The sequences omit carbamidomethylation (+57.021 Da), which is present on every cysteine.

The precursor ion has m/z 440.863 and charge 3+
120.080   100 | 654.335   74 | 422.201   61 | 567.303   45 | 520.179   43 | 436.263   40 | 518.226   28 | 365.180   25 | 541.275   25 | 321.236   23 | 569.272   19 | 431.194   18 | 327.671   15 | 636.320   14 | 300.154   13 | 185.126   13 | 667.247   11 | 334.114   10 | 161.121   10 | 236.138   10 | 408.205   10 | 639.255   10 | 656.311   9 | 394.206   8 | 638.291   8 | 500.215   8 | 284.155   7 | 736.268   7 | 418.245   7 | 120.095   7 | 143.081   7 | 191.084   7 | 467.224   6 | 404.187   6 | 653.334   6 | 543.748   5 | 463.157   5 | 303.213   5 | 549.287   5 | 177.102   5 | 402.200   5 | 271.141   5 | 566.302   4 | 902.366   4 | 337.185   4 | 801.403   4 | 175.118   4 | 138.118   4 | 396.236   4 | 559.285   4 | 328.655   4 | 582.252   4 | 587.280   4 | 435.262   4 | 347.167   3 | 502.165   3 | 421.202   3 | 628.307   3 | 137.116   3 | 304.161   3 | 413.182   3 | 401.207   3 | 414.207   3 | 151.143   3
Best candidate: R[Label:13C(6)15N(4)]S[Phospho]EGFSMDR[Label:13C(6)15N(4)]K[Label:13C(6)15N(2)] (0.99)
PTMs: a heavy SILAC label on R1, phosphorylation on S2, a heavy SILAC label on R9 and a heavy SILAC label on K10; Calculated mass: 1319.5688 Da; Intensity explained: 70%; Bonds covered: 7 of 9; Protein match: Hepatoma-derived growth factor-related protein 2 (HDGFL2, Q7Z4V5); Organism: Homo sapiens; Measured neutral mass: 1319.567 Da; Stretches of unproven order: R1-S2, R9-K10
Interpreted peaks: 321.236 = y2, 161.121 = y2++, 436.263 = y3, 567.303 = y4, 284.155 = y4++, 654.335 = y5, 327.671 = y5++, 801.403 = y6, 401.207 = y6++, 334.114 = b2, 463.157 = b3, 520.179 = b4, 667.247 = b5, 137.116 = y1-H2O, 549.287 = y4-H2O, 636.320 = y5-H2O, 421.202 = y7-NH3++, 236.138 = b2-H3PO4, 365.180 = b3-H3PO4, 422.201 = b4-H3PO4, 502.165 = b4-H2O, 569.272 = b5-H3PO4, 736.268 = b6-H2O, 328.655 = b6-H3PO4++, 902.366 = b8-H3PO4, 639.255 = a5, 408.205 = precursor-H3PO4+++, 413.182 = internal-MDR[Label:13C(6)15N(4)], 500.215 = internal-SMDR[Label:13C(6)15N(4)], 120.080 = F immonium

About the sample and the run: The sample derives from Homo sapiens. Instrument | Orbitrap Fusion.